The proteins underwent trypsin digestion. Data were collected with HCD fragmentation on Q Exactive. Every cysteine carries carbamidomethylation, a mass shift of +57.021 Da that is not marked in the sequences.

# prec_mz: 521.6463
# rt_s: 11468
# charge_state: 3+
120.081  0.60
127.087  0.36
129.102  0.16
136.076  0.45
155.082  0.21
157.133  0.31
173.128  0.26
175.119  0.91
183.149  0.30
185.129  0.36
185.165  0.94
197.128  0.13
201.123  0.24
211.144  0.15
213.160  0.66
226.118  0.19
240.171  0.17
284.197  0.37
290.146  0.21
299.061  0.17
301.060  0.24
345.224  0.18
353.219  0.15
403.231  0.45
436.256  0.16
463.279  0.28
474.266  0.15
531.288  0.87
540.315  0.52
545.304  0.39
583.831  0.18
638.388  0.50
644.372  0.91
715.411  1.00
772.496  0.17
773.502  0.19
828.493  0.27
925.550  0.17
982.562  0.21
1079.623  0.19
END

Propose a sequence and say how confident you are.
* VLALSPGPLALQLDR - 0.99

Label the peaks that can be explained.
- y(1), 175.119
- y(2), 290.146
- y(3), 403.231
- y(4), 531.288
- y(5), 644.372
- y(6), 715.411
- y(7), 828.493
- y(8), 925.550
- y(8)++, 463.279
- y(9), 982.562
- y(10), 1079.623
- y(10)++, 540.315
- y(11)++, 583.831
- b(2), 213.160
- b(3), 284.197
- b(7), 638.388
- a(2), 185.165
- int PG-CO, 127.087
- int PG, 155.082
- int LA-CO, 157.133
- int LS-CO, 173.128
- int PL-CO, 183.149
- int LA, 185.129
- int LS, 201.123
- int PL, 211.144
- int PGPLA, 436.256

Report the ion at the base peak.
The annotation at m/z 715.411 is y(6), which stands for the last 6 residues (ALQLDR), charge 1+.

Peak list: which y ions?
y1, y2, y3, y4, y5, y6, y7, y8, y9, y10 and y11.

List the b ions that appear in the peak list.
b2, b3 and b7.